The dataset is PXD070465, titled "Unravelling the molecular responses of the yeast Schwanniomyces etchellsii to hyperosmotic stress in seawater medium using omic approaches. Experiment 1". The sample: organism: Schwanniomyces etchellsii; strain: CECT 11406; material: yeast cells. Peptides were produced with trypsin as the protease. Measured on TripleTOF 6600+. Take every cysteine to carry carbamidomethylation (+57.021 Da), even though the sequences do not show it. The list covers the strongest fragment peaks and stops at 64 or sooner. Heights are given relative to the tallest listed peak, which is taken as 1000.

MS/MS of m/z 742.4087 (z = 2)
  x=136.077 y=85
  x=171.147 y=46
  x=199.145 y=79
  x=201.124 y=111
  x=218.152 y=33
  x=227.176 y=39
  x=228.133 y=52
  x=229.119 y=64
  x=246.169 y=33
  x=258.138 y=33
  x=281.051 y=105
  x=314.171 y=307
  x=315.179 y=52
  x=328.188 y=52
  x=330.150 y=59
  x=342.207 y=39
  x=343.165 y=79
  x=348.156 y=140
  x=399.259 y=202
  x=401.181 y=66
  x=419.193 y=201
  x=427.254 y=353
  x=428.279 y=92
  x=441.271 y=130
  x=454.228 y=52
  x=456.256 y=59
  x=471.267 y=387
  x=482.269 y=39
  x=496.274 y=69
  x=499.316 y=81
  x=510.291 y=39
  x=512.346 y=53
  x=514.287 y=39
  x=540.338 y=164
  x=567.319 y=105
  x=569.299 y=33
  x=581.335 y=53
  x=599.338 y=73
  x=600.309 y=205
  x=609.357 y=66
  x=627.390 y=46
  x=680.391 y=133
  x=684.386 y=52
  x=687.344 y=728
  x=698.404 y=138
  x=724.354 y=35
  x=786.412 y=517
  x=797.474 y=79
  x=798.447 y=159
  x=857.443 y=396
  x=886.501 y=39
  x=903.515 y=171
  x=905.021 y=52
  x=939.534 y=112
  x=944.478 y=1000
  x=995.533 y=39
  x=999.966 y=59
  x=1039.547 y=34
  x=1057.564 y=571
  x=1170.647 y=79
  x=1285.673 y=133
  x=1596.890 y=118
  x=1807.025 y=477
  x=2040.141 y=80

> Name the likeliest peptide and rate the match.
VVDILSAVSEPGAAR
How sure: 99%
Other candidates: none in contention

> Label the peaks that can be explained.
m/z 944.478: y10
m/z 687.344: y7
m/z 1057.564: y11
m/z 786.412: y8
m/z 857.443: y9
m/z 471.267: y5
m/z 427.254: b4
m/z 314.171: b3
m/z 600.309: y6
m/z 399.259: a4
m/z 540.338: b5
m/z 698.404: b7
m/z 680.391: b7-H2O
m/z 1285.673: y13
m/z 441.271: int(VDIL)
m/z 201.124: int(LS)
m/z 199.145: b2
m/z 797.474: b8
m/z 1170.647: y12
m/z 609.357: b6-H2O
m/z 229.119: int(DI)
m/z 512.346: a5
m/z 328.188: int(VDI)
m/z 171.147: a2
m/z 227.176: int(IL)
m/z 995.533: b10-H2O
m/z 1039.547: y11-H2O

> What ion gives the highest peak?
Assignment for m/z 944.478: y10, i.e. the last 10 residues (SAVSEPGAAR), charge 1+.

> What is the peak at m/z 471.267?
m/z 471.267: y5, the last 5 residues (PGAAR), charge 1+.

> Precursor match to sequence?
The m/z calculates to 742.4094, so the error is -0.9 ppm.